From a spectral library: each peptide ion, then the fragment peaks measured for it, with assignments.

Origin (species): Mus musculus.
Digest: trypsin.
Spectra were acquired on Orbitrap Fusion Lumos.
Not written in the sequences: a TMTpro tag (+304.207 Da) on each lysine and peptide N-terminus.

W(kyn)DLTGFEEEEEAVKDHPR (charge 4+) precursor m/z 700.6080
-----
#1 610.314, int 100 <b2>
#2 817.453, int 81
#3 120.080, int 66 <immonium F>
#4 881.467, int 58 <b5>
#5 723.399, int 46 <b3>
#6 2100.226, int 35
#7 1642.831, int 35 <y11>
#8 213.086, int 33
#9 824.446, int 31 <b4>
#10 272.171, int 28 <y2>
#11 1771.877, int 27 <y12>
#12 1513.792, int 27 <y10>
#13 1400.847, int 27
#14 1255.703, int 26 <y8>
#15 733.387, int 23
#16 175.118, int 22 <y1>
#17 322.240, int 21
#18 426.197, int 21
#19 1126.664, int 20 <y7>
#20 177.102, int 20 <internal-GF-CO>
#21 1400.733, int 18
#22 305.214, int 18 <tag ion>
#23 1384.746, int 18 <y9>
#24 312.155, int 16
#25 1753.867, int 15 <y12-H2O>
#26 1975.965, int 15 <y14>
#27 451.319, int 15
#28 1028.532, int 14 <b6>
#29 495.288, int 14 <b1>
#30 110.071, int 13 <immonium H>
#31 862.430, int 13
#32 1055.626, int 13 <y6>
#33 806.435, int 12 <b4-H2O>
#34 230.170, int 12
#35 241.081, int 11 <internal-EE-H2O>
#36 956.557, int 11 <y5>
#37 2078.017, int 11
#38 259.092, int 10 <internal-EE>
#39 835.461, int 10
#40 205.097, int 10 <internal-GF>
-----
Conf.: fairly confident, 90%